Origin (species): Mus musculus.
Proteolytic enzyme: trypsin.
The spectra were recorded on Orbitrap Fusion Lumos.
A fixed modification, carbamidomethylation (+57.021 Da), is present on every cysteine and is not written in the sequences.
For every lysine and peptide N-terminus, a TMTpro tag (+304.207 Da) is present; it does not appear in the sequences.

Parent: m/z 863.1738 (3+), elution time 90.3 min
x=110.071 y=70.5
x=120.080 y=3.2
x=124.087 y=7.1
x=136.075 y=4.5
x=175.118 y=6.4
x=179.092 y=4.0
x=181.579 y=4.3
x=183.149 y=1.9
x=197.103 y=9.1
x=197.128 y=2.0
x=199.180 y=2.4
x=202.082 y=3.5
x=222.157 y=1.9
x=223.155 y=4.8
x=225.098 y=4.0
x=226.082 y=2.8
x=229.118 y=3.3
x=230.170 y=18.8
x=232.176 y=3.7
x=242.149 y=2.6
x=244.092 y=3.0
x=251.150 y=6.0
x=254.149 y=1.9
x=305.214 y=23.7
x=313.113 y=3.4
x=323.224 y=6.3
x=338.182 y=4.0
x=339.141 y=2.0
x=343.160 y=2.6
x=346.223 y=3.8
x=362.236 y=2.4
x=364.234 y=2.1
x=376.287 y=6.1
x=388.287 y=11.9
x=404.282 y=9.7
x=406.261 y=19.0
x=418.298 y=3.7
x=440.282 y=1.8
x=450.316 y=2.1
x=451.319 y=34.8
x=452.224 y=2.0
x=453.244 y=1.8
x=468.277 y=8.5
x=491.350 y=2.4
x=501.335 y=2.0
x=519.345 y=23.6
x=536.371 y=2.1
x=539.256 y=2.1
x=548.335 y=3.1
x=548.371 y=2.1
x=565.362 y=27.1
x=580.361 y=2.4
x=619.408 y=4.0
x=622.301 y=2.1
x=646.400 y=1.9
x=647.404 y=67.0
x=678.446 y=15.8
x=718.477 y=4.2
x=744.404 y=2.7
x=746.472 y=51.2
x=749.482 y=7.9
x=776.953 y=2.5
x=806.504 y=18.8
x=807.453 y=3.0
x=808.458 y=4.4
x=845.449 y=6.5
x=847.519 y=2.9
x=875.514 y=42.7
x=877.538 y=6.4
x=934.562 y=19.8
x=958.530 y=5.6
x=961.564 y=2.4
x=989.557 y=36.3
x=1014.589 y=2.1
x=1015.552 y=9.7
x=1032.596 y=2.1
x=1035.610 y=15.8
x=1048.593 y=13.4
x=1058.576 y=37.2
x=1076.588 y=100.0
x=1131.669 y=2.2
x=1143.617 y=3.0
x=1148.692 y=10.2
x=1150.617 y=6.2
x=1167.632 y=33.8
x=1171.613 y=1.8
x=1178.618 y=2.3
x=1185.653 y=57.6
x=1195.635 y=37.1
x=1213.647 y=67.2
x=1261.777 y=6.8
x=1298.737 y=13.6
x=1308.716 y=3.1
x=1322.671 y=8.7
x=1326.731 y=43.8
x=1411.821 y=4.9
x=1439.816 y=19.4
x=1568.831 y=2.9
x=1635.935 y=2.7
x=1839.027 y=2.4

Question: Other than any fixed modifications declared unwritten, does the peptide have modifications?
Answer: No.

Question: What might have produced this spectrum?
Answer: TIQVENSHLILTGAGALNK
How sure: firm, 99%
Other possibilities: nothing close

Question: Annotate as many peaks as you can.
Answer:
m/z 110.071: immonium H
m/z 197.103: SH-CO internal
m/z 202.082: NS internal
m/z 223.155: HL-CO internal
m/z 225.098: SH internal
m/z 226.082: EN-H2O internal
m/z 229.118: VE internal
m/z 242.149: IQ internal
m/z 244.092: EN internal
m/z 251.150: HL internal
m/z 305.214: tag ion
m/z 338.182: SHL internal
m/z 339.141: NSH internal
m/z 343.160: VEN internal
m/z 364.234: HLI internal
m/z 406.261: b1
m/z 451.319: y1
m/z 452.224: NSHL internal
m/z 491.350: a2
m/z 501.335: b2-H2O
m/z 519.345: b2
m/z 548.335: y2-NH3
m/z 565.362: y2
m/z 619.408: a3
m/z 647.404: b3
m/z 678.446: y3
m/z 718.477: a4
m/z 746.472: b4
m/z 749.482: y4
m/z 776.953: b11++
m/z 806.504: y5
m/z 847.519: a5
m/z 875.514: b5
m/z 877.538: y6
m/z 934.562: y7
m/z 961.564: a6
m/z 989.557: b6
m/z 1035.610: y8
m/z 1048.593: a7
m/z 1058.576: b7-H2O
m/z 1076.588: b7
m/z 1131.669: y9-NH3
m/z 1148.692: y9
m/z 1185.653: a8
m/z 1195.635: b8-H2O
m/z 1213.647: b8
m/z 1261.777: y10
m/z 1298.737: a9
m/z 1308.716: b9-H2O
m/z 1326.731: b9
m/z 1411.821: a10
m/z 1439.816: b10
m/z 1635.935: b12-H2O
m/z 1839.027: b15

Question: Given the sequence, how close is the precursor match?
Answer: Expected m/z 863.1736; deviation +0.2 ppm.